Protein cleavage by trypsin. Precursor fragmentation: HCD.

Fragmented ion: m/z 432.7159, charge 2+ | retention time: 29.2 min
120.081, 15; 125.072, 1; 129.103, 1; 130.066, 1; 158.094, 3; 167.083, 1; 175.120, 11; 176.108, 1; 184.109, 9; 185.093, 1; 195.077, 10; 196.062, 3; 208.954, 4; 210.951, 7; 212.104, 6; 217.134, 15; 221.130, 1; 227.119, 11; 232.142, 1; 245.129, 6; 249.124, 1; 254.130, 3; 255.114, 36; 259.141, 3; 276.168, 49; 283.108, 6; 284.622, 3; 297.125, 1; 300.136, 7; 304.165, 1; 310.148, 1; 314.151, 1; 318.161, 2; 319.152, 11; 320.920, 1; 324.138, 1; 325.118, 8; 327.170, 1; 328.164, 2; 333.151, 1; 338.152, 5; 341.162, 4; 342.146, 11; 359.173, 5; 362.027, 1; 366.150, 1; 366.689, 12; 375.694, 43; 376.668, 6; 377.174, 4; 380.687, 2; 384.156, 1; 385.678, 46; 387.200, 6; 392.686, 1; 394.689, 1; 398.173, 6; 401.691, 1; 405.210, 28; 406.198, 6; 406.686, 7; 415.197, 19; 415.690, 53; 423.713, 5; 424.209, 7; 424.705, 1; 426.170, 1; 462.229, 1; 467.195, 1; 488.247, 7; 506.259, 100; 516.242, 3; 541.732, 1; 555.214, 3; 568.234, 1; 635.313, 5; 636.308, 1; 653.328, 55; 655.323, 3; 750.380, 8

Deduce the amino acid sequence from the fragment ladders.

The precursor ion (m/z 432.7159, charge 2+) has a neutral mass of 863.417 Da.

Reading the y ions from the C-terminus, with water plus a proton (19.018) as the start:
y1 175.120: +156.102 = R
y2 276.168: +101.048 = T
y3 405.210: +129.042 = E
y4 506.259: +101.049 = T
y5 653.328: +147.069 = F
y6 750.380: +97.052 = P
Gap between the last y ion and the whole peptide (MH+): 114.04 = N

b series, reading in from the N-terminus, initial value a proton (1.007):
b2 212.104: +211.097 = maybe N + P; order not shown
b3 359.173: +147.069 = F

The matching sequence is NPFTETR, which has a calculated mass of 863.414 Da.

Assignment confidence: 99%
Identified fragments:
  175.120 y(1) +R
  276.168 y(2) +T
  405.210 y(3) +E
  506.259 y(4) +T
  653.328 y(5) +F
  327.170 y(5)²⁺
  750.380 y(6) +P
  375.694 y(6)²⁺
  212.104 b(2) +NP
  359.173 b(3) +F
  158.094 y(1)-NH3
  259.141 y(2)-NH3
  387.200 y(3)-H2O
  488.247 y(4)-H2O
  635.313 y(5)-H2O
  318.161 y(5)-H2O²⁺
  366.689 y(6)-H2O²⁺
  195.077 b(2)-NH3
  341.162 b(3)-H2O
  342.146 b(3)-NH3
  184.109 a(2)
  423.713 p-H2O²⁺
  217.134 internal PF-CO
  221.130 internal FT-CO
  245.129 internal PF
  249.124 internal FT
  120.081 imm. F